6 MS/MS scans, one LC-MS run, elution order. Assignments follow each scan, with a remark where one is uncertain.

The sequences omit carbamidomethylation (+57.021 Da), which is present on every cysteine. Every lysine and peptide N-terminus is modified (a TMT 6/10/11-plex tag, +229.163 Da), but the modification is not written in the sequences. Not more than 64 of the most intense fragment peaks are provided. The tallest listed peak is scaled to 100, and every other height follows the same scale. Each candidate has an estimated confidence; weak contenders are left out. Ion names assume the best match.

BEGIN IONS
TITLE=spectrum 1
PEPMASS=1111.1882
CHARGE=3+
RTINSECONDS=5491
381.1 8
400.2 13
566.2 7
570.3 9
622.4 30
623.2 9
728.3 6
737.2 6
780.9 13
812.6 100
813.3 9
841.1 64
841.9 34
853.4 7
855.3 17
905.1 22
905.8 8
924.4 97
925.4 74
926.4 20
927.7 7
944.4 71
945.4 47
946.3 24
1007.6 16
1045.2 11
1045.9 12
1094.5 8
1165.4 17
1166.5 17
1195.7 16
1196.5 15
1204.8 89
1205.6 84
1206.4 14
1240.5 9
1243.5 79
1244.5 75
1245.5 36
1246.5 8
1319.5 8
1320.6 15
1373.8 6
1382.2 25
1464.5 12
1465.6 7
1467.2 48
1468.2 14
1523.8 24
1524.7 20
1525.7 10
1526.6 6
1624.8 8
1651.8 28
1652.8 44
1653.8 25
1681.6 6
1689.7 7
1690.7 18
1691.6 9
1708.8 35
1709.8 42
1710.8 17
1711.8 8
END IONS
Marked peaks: 400.2 [b2], 566.2 [y12++], 570.3 [b4], 622.4 [y13++], 812.6 [y17++], 813.3 [y9-H2O], 841.1 [y18++], 853.4 [b7], 855.3 [b16++], 905.1 [y19++], 924.4 [b8], 944.4 [y10], 945.4 [y10 isotope], 1045.2 [b20++], 1094.5 [b10], 1204.8 [y25++], 1240.5 [y26++], 1243.5 [y13], 1244.5 [y13 isotope], 1319.5 [b12], 1523.8 [b14], 1524.7 [b14 isotope], 1651.8 [b15], 1708.8 [b16], 1709.8 [b16 isotope]
Candidate: GLP[Oxidation]GP[Oxidation]P[Oxidation]GAP[Oxidation]GPQGFQGPPGEP[Oxidation]GEP[Oxidation]GGSGPM[Oxidation]GPR (outside chance); else GLP[Oxidation]GP[Oxidation]P[Oxidation]GAP[Oxidation]GPQGFQGPPGEP[Oxidation]GEP[Oxidation]GGSGP[Oxidation]MGPR (outside chance); else GLP[Oxidation]GP[Oxidation]P[Oxidation]GAP[Oxidation]GPQGFQGPPGEP[Oxidation]GEP[Oxidation]GGSGPMGP[Oxidation]R (outside chance)
Localization is not certain.
Measured neutral mass: 3330.543 Da

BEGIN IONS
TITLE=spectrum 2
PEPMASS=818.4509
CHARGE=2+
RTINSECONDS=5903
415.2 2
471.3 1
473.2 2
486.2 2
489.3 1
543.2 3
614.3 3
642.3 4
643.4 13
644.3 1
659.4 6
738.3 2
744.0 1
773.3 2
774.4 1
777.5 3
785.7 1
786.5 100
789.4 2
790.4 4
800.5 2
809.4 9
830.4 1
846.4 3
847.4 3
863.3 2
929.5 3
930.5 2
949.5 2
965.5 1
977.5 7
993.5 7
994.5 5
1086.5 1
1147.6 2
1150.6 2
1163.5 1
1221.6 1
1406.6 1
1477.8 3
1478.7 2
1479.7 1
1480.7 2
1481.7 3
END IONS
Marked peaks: 415.2 [b2], 473.2 [y2], 543.2 [b4], 614.3 [a5], 642.3 [b5], 643.4 [y4], 644.3 [y4 isotope], 773.3 [y5-NH3], 774.4 [y5-NH3 isotope], 789.4 [b6], 790.4 [y5], 809.4 [prec-H2O++], 846.4 [b7], 847.4 [y6], 977.5 [y7-NH3], 993.5 [b8], 1150.6 [y9], 1163.5 [b10]
Candidate: GQAGVM[Oxidation]GFP[Oxidation]GPK (uncertain); else GQAGVM[Oxidation]GFPGP[Oxidation]K (outside chance)
Localization is not certain.
Measured neutral mass: 1634.887 Da

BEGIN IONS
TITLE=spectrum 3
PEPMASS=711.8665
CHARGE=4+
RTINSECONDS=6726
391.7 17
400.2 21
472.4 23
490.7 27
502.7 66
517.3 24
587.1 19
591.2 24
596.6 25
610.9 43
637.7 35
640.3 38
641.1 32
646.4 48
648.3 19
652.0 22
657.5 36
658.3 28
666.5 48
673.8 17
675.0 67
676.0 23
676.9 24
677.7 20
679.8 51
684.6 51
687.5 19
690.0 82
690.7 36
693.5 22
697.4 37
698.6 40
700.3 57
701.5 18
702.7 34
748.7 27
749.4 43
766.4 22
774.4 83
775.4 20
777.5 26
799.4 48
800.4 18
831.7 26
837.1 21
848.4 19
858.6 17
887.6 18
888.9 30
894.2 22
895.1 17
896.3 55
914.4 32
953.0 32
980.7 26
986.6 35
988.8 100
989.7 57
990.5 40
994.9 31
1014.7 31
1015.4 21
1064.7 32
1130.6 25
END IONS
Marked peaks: 391.7 [y8++], 400.2 [y4-H2O or b6++], 587.1 [b4], 675.0 [y15++], 700.3 [b5], 774.4 [y18++], 777.5 [b16++], 799.4 [b6], 800.4 [b6 isotope], 858.6 [y20-H2O++], 896.3 [y21++], 994.9 [y23++]
Candidate: GENGIVGPTGSVGAAGPSGPNGPP[Oxidation]GPVGSR (outside chance); else GENGIVGPTGSVGAAGPSGP[Oxidation]NGPPGPVGSR (outside chance); else GENGIVGPTGSVGAAGP[Oxidation]SGPNGPPGPVGSR (outside chance)
Localization is not certain.
Measured neutral mass: 2843.437 Da

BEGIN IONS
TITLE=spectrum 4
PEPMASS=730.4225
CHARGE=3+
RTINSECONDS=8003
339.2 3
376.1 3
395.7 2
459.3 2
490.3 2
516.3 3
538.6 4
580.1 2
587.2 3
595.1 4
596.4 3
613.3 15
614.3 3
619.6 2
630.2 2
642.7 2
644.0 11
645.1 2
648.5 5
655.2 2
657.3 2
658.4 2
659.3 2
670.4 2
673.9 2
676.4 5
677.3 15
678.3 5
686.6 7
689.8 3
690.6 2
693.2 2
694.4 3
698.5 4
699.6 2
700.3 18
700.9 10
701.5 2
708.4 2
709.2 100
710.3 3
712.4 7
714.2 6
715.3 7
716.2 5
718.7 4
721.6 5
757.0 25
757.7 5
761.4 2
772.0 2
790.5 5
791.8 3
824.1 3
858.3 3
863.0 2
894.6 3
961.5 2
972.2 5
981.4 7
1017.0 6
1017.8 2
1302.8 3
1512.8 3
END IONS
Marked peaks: 376.1 [y1], 644.0 [b11++], 659.3 [y4-H2O], 677.3 [y4], 678.3 [y4 isotope], 694.4 [b5-H2O], 700.3 [b12++], 712.4 [b5], 757.0 [b13++], 790.5 [y5], 894.6 [y15++], 1512.8 [b13]
Candidate: GDRGPP[Oxidation]GPPPLILP[Oxidation]GMK (uncertain); else GDRGPP[Oxidation]GPPPLILPGM[Oxidation]K (outside chance)
Localization is not certain.
Measured neutral mass: 2188.246 Da

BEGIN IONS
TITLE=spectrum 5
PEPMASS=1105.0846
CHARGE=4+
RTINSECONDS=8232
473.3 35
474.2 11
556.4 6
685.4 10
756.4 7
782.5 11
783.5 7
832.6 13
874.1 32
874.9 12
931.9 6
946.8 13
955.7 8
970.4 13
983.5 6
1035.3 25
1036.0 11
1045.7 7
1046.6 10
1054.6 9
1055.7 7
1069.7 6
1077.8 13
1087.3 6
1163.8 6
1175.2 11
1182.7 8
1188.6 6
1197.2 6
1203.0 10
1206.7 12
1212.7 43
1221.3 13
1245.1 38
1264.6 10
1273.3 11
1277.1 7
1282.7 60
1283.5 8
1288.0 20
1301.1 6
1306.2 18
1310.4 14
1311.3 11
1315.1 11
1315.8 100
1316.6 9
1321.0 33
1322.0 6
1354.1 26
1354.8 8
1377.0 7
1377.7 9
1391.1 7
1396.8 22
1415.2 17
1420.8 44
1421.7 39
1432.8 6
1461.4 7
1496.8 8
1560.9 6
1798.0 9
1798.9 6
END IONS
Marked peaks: 473.3 [y2], 474.2 [y2 isotope], 556.4 [b3], 685.4 [y4 or b4], 756.4 [b5], 782.5 [y5], 783.5 [y5 isotope], 832.6 [b13++], 874.1 [b21+++], 970.4 [y24+++], 983.5 [b7], 1045.7 [b17++], 1054.6 [b8], 1055.7 [b8 isotope], 1077.8 [b27+++], 1163.8 [y19++], 1301.1 [b21-H2O++], 1310.4 [b21++], 1315.1 [b34+++], 1354.1 [b22++], 1377.0 [y23++]
Candidate: QVVEAVQAPVQERPEAEEERDSLGPEQTSSQPLVPK isolated at M+2 (probable)
Elemental formula: C184[13C]8H314N50[15N]2O66; Monoisotopic mass: 4414.3022 Da; Protein's organism: Mus musculus; Measured neutral mass: 4416.309 Da (M+2 peak)

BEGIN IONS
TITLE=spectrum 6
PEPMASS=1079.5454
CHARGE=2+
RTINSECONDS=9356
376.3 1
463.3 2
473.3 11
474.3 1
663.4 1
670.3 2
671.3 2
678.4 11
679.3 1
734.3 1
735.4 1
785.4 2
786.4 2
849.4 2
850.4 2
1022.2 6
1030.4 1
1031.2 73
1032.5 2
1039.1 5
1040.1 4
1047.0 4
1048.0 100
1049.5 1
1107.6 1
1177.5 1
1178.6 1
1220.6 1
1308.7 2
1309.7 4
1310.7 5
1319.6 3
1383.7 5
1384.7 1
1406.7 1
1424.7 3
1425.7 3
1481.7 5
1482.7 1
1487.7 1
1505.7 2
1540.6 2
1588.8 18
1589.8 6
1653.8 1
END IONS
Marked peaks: 376.3 [y1], 463.3 [y2], 663.4 [y4], 849.4 [b5], 1308.7 [y10]
Candidate: M[Oxidation]EIDDLASNMETVSK isolated at M+1 (uncertain); else M[Oxidation]EIDDMASNIETVSK isolated at M+1 (outside chance); else M[Oxidation]EIDDMASN[Deamidated]IETVSK (outside chance)
Measured neutral mass: 2157.076 Da (M+1 peak)

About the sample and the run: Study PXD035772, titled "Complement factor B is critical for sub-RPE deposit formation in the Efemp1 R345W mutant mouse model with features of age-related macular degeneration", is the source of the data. Source species: Mus musculus. The sample was digested using trypsin. The spectra come from Orbitrap Fusion Lumos, and fragmentation was by CID. Fragments were measured at unit resolution, so match them within 0.5 m/z.